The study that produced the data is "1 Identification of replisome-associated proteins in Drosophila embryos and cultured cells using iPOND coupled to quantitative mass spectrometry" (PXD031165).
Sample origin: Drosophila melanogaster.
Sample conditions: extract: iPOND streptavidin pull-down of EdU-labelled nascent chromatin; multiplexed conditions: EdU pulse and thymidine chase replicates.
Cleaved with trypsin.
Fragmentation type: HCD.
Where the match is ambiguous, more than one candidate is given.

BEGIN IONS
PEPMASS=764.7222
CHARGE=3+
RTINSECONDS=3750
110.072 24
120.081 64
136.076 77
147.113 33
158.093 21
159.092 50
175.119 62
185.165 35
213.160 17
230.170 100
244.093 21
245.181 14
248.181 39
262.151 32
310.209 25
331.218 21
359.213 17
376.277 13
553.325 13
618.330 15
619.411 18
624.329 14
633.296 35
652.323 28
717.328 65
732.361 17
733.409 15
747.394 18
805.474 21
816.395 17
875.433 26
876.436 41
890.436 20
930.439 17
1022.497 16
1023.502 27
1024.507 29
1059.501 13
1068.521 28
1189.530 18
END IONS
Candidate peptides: {"(+229.16)-ENEDVNEEWLADK(+229.16)SR": 0.99}
PTMs: a TMT 6/10/11-plex tag on the N-terminus and a TMT 6/10/11-plex tag on K13; Molecular formula: C92[13C]8H156N24[15N]2O35; Intensity explained: 40%; Observed mass: 2291.145 Da
Assignments: 175.119 = y1, 262.151 = y2, 619.411 = y3, 310.209 = y3++, 805.474 = y5, 359.213 = b1, 717.328 = b4, 816.395 = b5, 930.439 = b6, 158.093 = y1-NH3, 331.218 = a1, 159.092 = immonium W, 230.170 = whole tag